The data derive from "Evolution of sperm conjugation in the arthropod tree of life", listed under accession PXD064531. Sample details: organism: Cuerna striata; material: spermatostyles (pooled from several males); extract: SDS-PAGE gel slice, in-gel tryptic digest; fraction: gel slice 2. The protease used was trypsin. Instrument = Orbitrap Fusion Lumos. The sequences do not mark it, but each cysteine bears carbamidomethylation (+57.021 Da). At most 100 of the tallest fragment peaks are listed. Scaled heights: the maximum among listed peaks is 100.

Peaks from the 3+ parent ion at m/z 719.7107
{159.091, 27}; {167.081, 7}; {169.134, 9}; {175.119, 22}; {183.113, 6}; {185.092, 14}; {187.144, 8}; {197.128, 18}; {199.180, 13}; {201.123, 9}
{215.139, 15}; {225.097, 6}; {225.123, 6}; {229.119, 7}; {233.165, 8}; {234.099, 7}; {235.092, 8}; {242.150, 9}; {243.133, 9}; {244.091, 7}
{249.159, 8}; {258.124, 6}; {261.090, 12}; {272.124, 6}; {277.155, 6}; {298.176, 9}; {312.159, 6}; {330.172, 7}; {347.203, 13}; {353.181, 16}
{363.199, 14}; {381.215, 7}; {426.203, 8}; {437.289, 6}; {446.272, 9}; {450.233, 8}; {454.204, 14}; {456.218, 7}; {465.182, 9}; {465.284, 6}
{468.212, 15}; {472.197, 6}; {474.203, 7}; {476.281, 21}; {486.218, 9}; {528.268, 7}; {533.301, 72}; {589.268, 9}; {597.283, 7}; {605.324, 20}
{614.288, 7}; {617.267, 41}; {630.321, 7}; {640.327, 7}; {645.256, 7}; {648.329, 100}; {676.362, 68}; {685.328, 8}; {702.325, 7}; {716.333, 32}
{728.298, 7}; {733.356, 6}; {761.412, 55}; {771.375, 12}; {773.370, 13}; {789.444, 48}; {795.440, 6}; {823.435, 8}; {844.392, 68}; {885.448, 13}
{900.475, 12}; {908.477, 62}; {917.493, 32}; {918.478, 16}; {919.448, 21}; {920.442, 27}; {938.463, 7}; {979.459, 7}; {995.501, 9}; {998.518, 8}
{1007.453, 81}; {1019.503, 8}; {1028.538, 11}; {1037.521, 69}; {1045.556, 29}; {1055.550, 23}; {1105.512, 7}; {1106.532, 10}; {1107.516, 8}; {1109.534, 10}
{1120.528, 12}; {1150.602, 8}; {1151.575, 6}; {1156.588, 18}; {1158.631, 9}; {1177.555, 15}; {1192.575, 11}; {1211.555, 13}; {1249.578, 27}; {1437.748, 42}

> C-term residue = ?
R (arginine).

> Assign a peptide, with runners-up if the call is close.
ELQDINQSALQQLAELSTR
How sure: 99%
Close rivals: none

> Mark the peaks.
175.119 [y1], 363.199 [y3], 476.281 [y4], 605.324 [y5], 676.362 [y6], 789.444 [y7], 917.493 [y8], 1045.556 [y9], 243.133 [b2], 486.218 [b4], 330.172 [y6-NH3++], 900.475 [y8-NH3], 1028.538 [y9-NH3], 885.448 [y16-NH3++], 225.123 [b2-H2O], 353.181 [b3-H2O], 468.212 [b4-H2O], 215.139 [a2]
Probable co-eluting peptide: STQHYVQYLEFLDSVTAR, charge 3, m/z 719.69; its peaks: 347.203 [y3], 446.272 [y4], 454.204 [b4], 533.301 [y5], 617.267 [b5], 648.329 [y6], 716.333 [b6], 761.412 [y7], 844.392 [b7], 908.477 [y8], 1007.453 [b8], 1037.521 [y9], 1150.602 [y10], 1249.578 [b10]